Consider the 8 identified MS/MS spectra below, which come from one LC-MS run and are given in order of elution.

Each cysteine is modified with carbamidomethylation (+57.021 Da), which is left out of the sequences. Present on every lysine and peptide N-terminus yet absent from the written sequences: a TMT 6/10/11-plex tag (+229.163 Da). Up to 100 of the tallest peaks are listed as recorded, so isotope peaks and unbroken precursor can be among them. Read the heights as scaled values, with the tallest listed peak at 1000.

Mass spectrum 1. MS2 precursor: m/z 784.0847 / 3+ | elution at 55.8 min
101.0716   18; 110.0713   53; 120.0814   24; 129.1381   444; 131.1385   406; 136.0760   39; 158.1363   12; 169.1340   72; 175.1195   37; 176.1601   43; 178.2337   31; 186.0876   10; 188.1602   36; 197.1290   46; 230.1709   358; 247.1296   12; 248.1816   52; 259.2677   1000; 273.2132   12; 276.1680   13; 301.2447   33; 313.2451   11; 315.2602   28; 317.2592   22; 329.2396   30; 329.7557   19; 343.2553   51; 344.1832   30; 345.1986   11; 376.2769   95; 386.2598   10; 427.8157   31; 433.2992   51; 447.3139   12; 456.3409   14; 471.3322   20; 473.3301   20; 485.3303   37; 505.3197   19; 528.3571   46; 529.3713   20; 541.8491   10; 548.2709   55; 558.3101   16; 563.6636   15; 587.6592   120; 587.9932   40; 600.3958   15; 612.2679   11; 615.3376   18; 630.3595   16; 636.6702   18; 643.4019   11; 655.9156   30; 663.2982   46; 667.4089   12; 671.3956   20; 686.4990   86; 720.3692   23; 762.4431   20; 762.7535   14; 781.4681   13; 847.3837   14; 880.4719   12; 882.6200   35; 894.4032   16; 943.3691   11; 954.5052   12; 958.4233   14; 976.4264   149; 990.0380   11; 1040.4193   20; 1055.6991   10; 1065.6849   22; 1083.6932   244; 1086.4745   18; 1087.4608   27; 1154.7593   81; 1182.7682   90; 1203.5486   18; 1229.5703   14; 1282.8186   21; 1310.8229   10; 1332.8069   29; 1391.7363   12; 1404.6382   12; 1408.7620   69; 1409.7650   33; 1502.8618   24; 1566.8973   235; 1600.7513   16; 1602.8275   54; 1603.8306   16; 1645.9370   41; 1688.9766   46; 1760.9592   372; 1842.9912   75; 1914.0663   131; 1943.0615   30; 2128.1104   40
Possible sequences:
  VKPVSNVQPTDDM(ox)VPVE and a sodium ion in place of a proton (+21.982 Da), position not fixed by the fragments - high
Protein: DNA-directed RNA polymerase subunit beta' (rpoC, P37871) | Organism: Bacillus subtilis
Labelled peaks:
101.0716 imm(Q)
129.1381 tag reporter
131.1385 tag reporter
230.1709 cleaved tag
247.1296 y(2)
301.2447 a(1)
329.2396 b(1)
344.1832 y(3)
433.2992 b(4)-NH3(2+)
485.3303 b(5)(2+)
655.9156 b(8)(2+)
686.4990 b(2)
762.7535 parent-CH4SO(3+)
882.6200 b(4)
943.3691 y(8)
954.5052 b(13)(2+)
976.4264 y(9)-CH4SO
1040.4193 y(9)
1055.6991 a(6)
1065.6849 b(6)-H2O
1083.6932 b(6)
1182.7682 b(7)
1203.5486 y(11)-CH4SO
1310.8229 b(8)
1404.6382 y(13)-CH4SO
1600.7513 y(15)-CH4SO
1645.9370 b(11)
1760.9592 b(12)
1943.0615 b(14)-CH4SO

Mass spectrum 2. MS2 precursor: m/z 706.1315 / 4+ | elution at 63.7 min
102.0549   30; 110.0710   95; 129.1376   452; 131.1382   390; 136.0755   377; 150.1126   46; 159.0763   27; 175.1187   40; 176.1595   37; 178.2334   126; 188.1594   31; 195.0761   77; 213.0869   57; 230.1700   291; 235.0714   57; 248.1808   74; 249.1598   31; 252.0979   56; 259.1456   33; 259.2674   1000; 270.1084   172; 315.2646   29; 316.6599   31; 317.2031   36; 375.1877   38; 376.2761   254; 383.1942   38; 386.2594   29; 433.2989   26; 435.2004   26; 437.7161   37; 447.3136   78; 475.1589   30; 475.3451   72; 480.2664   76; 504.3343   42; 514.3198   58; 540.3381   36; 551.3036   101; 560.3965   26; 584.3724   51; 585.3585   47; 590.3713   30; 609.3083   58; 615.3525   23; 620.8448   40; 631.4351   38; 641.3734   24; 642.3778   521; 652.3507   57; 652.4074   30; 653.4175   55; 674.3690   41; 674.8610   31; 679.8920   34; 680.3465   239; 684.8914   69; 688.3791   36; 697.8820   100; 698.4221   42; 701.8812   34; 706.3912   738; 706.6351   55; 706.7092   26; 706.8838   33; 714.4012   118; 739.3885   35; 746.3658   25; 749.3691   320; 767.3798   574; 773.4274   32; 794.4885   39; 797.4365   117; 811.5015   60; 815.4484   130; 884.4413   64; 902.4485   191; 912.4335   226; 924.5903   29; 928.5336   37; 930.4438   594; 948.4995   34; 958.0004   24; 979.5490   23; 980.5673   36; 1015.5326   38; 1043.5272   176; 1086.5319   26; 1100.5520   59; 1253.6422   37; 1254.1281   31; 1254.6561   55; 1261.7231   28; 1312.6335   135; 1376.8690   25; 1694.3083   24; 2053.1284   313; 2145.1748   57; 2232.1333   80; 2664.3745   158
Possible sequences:
  GVQAETIYANGEPAHEILNHAK isolated at M+1 - high
  GVQAETIYAN(deam)GEPAHEILNHAK - very low
Protein: Universal stress protein YxiE (yxiE, P42297) | Organism: Bacillus subtilis
Labelled peaks (first sequence):
102.0549 imm(E)
110.0710 imm(H)
129.1376 tag reporter
131.1382 tag reporter
136.0755 imm(Y)
230.1700 cleaved tag
376.2761 y(1)
386.2594 b(2)
447.3136 y(2)
514.3198 b(3)
584.3724 y(3)
585.3585 b(4)
679.8920 y(10)(2+)
698.4221 y(4)
714.4012 b(5)
797.4365 b(6)-H2O
811.5015 y(5)
815.4484 b(6)
884.4413 b(15)(2+)
924.5903 y(6)
928.5336 b(7)
1261.7231 y(9)

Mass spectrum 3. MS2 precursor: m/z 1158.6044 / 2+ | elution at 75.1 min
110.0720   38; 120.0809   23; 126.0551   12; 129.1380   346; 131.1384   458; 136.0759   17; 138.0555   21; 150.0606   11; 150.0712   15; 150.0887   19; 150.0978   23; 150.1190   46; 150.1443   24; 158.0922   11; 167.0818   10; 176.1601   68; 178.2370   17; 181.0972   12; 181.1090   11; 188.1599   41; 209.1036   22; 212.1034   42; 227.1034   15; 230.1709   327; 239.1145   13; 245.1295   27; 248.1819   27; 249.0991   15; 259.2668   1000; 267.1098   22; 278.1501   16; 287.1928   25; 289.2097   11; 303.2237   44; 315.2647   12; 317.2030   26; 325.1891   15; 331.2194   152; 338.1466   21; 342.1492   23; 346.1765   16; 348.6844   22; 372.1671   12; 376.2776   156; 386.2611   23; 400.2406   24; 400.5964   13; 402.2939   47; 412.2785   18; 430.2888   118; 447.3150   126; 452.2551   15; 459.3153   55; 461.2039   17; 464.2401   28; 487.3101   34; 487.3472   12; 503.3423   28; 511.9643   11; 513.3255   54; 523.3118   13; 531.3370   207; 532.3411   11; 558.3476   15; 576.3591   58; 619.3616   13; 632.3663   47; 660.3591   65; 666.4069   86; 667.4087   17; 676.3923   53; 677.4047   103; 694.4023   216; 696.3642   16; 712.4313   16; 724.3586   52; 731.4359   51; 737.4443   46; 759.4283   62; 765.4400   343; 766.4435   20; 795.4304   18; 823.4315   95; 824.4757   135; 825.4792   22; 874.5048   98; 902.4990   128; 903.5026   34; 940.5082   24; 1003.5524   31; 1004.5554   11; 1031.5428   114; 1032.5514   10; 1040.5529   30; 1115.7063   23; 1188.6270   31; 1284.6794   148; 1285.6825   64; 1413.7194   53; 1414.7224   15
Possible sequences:
  TVTYAHEPFTDFTEAK isolated at M+1 - very high
Protein: 1-pyrroline-5-carboxylate dehydrogenase (rocA, P39634) | Organism: Bacillus subtilis
Labelled peaks:
110.0720 imm(H)
120.0809 imm(F)
129.1380 tag reporter
131.1384 tag reporter
136.0759 imm(Y)
181.1090 internal AH-CO
209.1036 internal AH
227.1034 internal EP
230.1709 cleaved tag
239.1145 internal HE-CO
245.1295 internal PF
249.0991 internal HE-H2O
267.1098 internal HE
303.2237 a(1)
331.2194 b(1)
338.1466 internal AHE
346.1765 internal PFT
372.1671 internal YAH
376.2776 y(1)
402.2939 a(2)
412.2785 b(2)-H2O
430.2888 b(2)
447.3150 y(2)
461.2039 internal PFTD
503.3423 a(3)
513.3255 b(3)-H2O
531.3370 b(3)
532.3411 b(3) M+1
558.3476 y(3)-H2O
576.3591 y(3)
666.4069 a(4)
667.4087 a(4) M+1
676.3923 b(4)-H2O
677.4047 y(4)
694.4023 b(4)
737.4443 a(5)
765.4400 b(5)
766.4435 b(5) M+1
824.4757 y(5)
825.4792 y(5) M+1
874.5048 a(6)
902.4990 b(6)
903.5026 b(6) M+1
1003.5524 a(7)
1004.5554 a(7) M+1
1031.5428 b(7)
1032.5514 b(7) M+1
1040.5529 y(7)
1284.6794 y(9)
1285.6825 y(9) M+1
1413.7194 y(10)
1414.7224 y(10) M+1

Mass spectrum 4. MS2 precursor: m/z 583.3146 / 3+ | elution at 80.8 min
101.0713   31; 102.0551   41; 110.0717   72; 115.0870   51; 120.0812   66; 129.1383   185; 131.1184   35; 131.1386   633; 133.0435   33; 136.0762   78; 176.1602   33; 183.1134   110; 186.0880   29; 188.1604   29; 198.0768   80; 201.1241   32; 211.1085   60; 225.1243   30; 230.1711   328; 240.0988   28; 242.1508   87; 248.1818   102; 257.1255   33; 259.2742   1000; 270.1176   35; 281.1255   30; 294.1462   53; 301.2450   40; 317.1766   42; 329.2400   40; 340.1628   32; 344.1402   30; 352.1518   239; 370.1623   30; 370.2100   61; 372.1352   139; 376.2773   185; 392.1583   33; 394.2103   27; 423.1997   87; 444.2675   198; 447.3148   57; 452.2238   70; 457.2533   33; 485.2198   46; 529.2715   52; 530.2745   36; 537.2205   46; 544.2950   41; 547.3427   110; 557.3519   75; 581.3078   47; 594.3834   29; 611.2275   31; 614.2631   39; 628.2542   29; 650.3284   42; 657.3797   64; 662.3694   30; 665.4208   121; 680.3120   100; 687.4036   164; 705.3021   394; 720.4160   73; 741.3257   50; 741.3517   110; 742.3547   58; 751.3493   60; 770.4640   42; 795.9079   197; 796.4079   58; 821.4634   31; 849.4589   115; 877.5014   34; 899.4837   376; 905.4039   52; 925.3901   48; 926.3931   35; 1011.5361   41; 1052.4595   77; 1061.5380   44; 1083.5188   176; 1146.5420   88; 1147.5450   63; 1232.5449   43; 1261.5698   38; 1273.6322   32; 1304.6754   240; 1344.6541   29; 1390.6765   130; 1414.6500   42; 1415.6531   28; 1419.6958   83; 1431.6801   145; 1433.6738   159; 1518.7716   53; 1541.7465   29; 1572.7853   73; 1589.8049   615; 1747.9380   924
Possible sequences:
  VDLYEPDAFAK with a sodium ion in place of a proton (+21.982 Da) (unlocalised) - high
Protein: Surfactin synthase subunit 2 (srfAB, Q04747) | Organism: Bacillus subtilis
Labelled peaks:
102.0551 imm(E)
120.0812 imm(F)
129.1383 tag reporter
131.1386 tag reporter
136.0762 imm(Y)
230.1711 cleaved tag
301.2450 a(1)
329.2400 b(1)
376.2773 y(1)
444.2675 b(2)
447.3148 y(2)
557.3519 b(3)
594.3834 y(3)
665.4208 y(4)
720.4160 b(4)
821.4634 a(5)
849.4589 b(5)
899.4837 y(6)
1083.5188 b(7)
1304.6754 y(9)
1419.6958 y(10)
1747.9380 parent

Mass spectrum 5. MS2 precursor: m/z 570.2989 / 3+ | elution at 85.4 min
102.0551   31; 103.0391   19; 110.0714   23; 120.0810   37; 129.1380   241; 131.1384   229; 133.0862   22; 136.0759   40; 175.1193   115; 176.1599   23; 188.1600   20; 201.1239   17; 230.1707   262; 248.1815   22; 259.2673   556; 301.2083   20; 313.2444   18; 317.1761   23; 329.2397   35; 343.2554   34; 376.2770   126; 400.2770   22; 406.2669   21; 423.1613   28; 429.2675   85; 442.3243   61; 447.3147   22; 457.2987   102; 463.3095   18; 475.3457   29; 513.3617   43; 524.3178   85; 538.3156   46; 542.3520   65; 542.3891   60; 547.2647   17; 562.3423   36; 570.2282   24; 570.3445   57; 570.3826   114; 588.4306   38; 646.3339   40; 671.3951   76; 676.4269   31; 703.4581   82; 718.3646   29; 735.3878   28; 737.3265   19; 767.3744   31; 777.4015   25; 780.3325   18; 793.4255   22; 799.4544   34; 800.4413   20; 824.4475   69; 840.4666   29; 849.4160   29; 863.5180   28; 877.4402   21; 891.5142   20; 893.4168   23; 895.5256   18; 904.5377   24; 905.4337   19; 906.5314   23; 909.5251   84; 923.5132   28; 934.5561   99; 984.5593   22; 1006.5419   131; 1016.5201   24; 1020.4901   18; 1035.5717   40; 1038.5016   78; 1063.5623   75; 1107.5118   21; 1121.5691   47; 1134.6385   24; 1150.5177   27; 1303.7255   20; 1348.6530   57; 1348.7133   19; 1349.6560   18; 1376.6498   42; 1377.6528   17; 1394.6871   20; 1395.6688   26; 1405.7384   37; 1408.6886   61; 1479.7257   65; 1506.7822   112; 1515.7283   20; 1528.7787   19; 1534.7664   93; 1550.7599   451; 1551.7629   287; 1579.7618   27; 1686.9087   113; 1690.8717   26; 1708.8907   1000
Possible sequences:
  AGAIEQLEVWGER and a sodium ion in place of a proton (+21.982 Da), position not fixed by the fragments - high
Protein: Signal recognition particle receptor FtsY (ftsY, P51835) | Organism: Bacillus subtilis
Labelled peaks:
102.0551 imm(E)
129.1380 tag reporter
131.1384 tag reporter
175.1193 y(1)
230.1707 cleaved tag
301.2083 b(1)
429.2675 b(3)
542.3520 b(4)
547.2647 y(4)
646.3339 y(5)
671.3951 b(5)
780.3325 y(6)-NH3
799.4544 b(6)
893.4168 y(7)-NH3
1020.4901 y(8)-H2O
1035.5717 a(8)
1038.5016 y(8)
1063.5623 b(8)
1150.5177 y(9)-NH3
1348.7133 b(10)
1405.7384 b(11)
1408.6886 y(12)
1506.7822 a(12)
1534.7664 b(12)
1708.8907 parent

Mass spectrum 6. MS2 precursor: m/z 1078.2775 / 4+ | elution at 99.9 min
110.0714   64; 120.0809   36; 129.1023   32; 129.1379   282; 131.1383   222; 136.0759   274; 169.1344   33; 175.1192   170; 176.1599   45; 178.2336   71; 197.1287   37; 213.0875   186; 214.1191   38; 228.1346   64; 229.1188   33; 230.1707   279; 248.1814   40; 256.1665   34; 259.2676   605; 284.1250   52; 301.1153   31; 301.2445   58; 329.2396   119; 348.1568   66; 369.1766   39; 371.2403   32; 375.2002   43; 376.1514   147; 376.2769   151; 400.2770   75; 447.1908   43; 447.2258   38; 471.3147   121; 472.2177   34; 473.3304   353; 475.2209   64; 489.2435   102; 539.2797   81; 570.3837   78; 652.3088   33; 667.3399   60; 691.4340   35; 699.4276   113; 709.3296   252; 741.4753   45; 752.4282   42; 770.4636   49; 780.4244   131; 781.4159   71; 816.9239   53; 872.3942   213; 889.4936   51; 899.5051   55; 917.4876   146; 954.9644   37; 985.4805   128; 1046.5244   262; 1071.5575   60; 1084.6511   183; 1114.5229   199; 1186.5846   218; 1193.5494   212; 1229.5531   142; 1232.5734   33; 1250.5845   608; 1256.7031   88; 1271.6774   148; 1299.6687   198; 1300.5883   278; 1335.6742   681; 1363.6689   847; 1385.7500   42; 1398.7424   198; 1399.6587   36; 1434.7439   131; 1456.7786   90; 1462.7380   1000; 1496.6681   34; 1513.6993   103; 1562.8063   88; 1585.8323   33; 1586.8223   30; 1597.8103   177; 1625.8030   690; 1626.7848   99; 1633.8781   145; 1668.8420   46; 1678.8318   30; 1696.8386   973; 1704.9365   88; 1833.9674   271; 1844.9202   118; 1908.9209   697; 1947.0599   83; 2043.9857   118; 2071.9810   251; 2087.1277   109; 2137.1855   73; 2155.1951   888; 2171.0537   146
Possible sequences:
  HGDQIHEM(ox)GIVYAPDYVINAGGVINVADELYGYNAER isolated at M+2 - high
Protein: Leucine dehydrogenase (yqiT, P54531) | Organism: Bacillus subtilis
Labelled peaks:
110.0714 imm(H)
129.1379 tag reporter
131.1383 tag reporter
136.0759 imm(Y)
175.1192 y(1)
213.0875 internal PD
214.1191 internal NV
228.1346 internal IN
230.1707 cleaved tag
284.1250 internal APD
301.1153 internal GDQ
375.2002 y(3)
376.1514 internal PDY
447.1908 internal EM(ox)GI
472.2177 y(4)-NH3
475.2209 internal PDYV
489.2435 y(4)
539.2797 b(3)
652.3088 y(5)
667.3399 b(4)
709.3296 y(6)
752.4282 a(5)
780.4244 b(5)
872.3942 y(7)
889.4936 a(6)
917.4876 b(6)
954.9644 b(15)(2+)
985.4805 y(8)
1046.5244 b(7)
1114.5229 y(9)
1186.5846 b(9)-CH4SO
1229.5531 y(10)
1232.5734 b(9)-H2O
1250.5845 b(9)
1299.6687 b(10)-CH4SO
1300.5883 y(11)
1335.6742 a(10)
1363.6689 b(10)
1398.7424 b(11)-CH4SO
1399.6587 y(12)
1434.7439 a(11)
1462.7380 b(11)
1496.6681 y(13)-NH3
1513.6993 y(13)
1597.8103 b(28)(2+)
1625.8030 b(12)
1626.7848 y(14)
1668.8420 a(13)
1678.8318 b(13)-H2O
1696.8386 b(13)
1844.9202 b(15)-CH4SO
1908.9209 b(15)
2043.9857 a(16)
2071.9810 b(16)
2171.0537 b(17)

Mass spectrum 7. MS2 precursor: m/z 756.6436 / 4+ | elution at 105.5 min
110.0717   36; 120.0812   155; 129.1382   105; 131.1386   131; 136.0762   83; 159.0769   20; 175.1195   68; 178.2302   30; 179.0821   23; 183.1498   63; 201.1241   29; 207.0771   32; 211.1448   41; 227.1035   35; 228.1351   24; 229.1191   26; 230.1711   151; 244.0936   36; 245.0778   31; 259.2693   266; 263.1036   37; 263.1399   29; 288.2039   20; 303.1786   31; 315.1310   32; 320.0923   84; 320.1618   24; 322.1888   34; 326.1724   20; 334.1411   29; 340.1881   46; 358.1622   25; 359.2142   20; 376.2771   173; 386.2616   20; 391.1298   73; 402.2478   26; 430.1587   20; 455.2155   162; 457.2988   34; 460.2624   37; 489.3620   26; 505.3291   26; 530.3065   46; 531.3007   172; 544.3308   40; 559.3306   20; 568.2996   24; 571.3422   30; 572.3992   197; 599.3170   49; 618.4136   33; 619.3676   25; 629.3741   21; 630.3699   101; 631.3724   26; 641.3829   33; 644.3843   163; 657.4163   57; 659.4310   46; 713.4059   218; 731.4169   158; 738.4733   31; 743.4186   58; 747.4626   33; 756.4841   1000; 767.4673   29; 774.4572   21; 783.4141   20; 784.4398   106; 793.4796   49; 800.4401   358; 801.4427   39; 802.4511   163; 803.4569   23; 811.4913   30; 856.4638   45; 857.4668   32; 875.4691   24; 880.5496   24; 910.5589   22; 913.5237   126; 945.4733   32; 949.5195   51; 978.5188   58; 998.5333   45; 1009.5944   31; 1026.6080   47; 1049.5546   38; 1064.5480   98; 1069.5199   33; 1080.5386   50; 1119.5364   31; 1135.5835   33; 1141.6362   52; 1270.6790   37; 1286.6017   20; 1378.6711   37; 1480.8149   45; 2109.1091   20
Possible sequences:
  ETALSAFDAQDYPLEDLIGNVQVQR isolated at M+2 - very high
Protein: Surfactin synthase subunit 1 (srfAA, P27206) | Organism: Bacillus subtilis
Labelled peaks:
120.0812 imm(F)
129.1382 tag reporter
131.1386 tag reporter
136.0762 imm(Y)
159.0769 internal SA
175.1195 y(1)
183.1498 internal PL-CO
201.1241 internal LS
211.1448 internal PL
228.1351 internal VQ
229.1191 internal DL
230.1711 cleaved tag
244.0936 internal QD
245.0778 internal ED
263.1036 internal FD
303.1786 y(2)
315.1310 internal DAQ
334.1411 internal AFD
340.1881 internal PLE
358.1622 internal LED
359.2142 b(1)
402.2478 y(3)
430.1587 internal DAQD
455.2155 internal PLED
460.2624 b(2)
530.3065 y(4)
531.3007 b(3)
568.2996 internal PLEDL
629.3741 y(5)
644.3843 b(4)
713.4059 b(5)-H2O
731.4169 b(5)
743.4186 y(6)
774.4572 a(6)
783.4141 y(7)-NH3
784.4398 b(6)-H2O
800.4401 y(7)
801.4427 y(7) M+1
802.4511 b(6)
803.4569 b(6) M+1
913.5237 y(8)
949.5195 b(7)
1026.6080 y(9)
1064.5480 b(8)
1135.5835 b(9)
1141.6362 y(10)
1270.6790 y(11)
1378.6711 b(11)
1480.8149 y(13)

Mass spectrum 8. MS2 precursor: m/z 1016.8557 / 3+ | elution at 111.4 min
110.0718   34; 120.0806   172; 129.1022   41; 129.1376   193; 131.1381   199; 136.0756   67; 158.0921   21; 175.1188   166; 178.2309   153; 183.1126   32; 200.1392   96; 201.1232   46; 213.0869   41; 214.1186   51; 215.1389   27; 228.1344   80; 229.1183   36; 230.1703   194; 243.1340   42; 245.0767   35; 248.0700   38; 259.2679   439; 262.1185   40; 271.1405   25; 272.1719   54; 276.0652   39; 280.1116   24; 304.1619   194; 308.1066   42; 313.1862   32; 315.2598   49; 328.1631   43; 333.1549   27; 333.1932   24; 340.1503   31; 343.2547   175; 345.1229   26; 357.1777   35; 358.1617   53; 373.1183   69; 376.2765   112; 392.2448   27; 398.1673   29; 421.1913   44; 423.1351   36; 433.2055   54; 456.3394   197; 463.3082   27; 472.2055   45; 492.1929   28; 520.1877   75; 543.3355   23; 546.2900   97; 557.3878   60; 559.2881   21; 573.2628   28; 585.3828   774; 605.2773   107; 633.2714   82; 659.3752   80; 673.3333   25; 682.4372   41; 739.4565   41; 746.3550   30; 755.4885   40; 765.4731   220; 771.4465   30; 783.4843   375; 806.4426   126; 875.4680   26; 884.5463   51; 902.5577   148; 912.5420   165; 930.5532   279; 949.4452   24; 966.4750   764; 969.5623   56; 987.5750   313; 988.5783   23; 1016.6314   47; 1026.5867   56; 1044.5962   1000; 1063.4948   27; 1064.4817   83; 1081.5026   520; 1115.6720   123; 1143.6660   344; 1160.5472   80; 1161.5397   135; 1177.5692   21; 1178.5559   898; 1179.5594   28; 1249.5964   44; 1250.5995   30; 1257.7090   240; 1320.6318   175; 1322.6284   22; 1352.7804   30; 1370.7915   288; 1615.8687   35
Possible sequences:
  LLEPTFGGVNLEDIAAPN(deam)CFIIEER isolated at M+1 - high
Protein: Bifunctional malic/malolactic enzyme (ytsJ, O34962) | Organism: Bacillus subtilis
Labelled peaks:
120.0806 imm(F)
129.1376 tag reporter
131.1381 tag reporter
158.0921 y(1)-NH3
175.1188 y(1)
200.1392 internal NL-CO
201.1232 internal DI-CO
213.0869 internal PN(deam)
214.1186 internal VN
215.1389 internal LE-CO
228.1344 internal NL
229.1183 internal DI
230.1703 cleaved tag
243.1340 internal LE
245.0767 internal ED
248.0700 internal N(deam)C-CO
262.1185 internal FGG
271.1405 internal GVN
276.0652 internal N(deam)C
280.1116 internal CF-CO
304.1619 y(2)
308.1066 internal CF
315.2598 a(1)
328.1631 internal GGVN
340.1503 internal LED-H2O
343.2547 b(1)
357.1777 internal NLE
358.1617 internal LED
373.1183 internal PN(deam)C
421.1913 internal CFI
423.1351 internal N(deam)CF
433.2055 y(3)
456.3394 b(2)
472.2055 internal NLED
520.1877 internal PN(deam)CF
546.2900 y(4)
557.3878 a(3)
559.2881 internal PTFGGV
585.3828 b(3)
633.2714 internal PN(deam)CFI
659.3752 y(5)
682.4372 b(4)
746.3550 internal PN(deam)CFII
755.4885 a(5)
765.4731 b(5)-H2O
783.4843 b(5)
806.4426 y(6)
902.5577 a(6)
912.5420 b(6)-H2O
930.5532 b(6)
949.4452 y(7)-NH3
966.4750 y(7)
969.5623 b(7)-H2O
987.5750 b(7)
988.5783 b(7) M+1
1026.5867 b(8)-H2O
1044.5962 b(8)
1063.4948 y(8)-H2O
1064.4817 y(8)-NH3
1081.5026 y(8)
1115.6720 a(9)
1143.6660 b(9)
1160.5472 y(9)-H2O
1178.5559 y(9)
1179.5594 y(9) M+1
1249.5964 y(10)
1250.5995 y(10) M+1
1257.7090 b(10)
1320.6318 y(11)
1352.7804 b(11)-H2O
1370.7915 b(11)

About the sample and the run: The specimen is from Bacillus subtilis PY79. Conditions of this sample: strain: PY79; material: mature spores; extract: high pH reversed-phase peptide fraction; fraction: 3. Digestion enzyme: trypsin. The mass spectrometer was Orbitrap Fusion.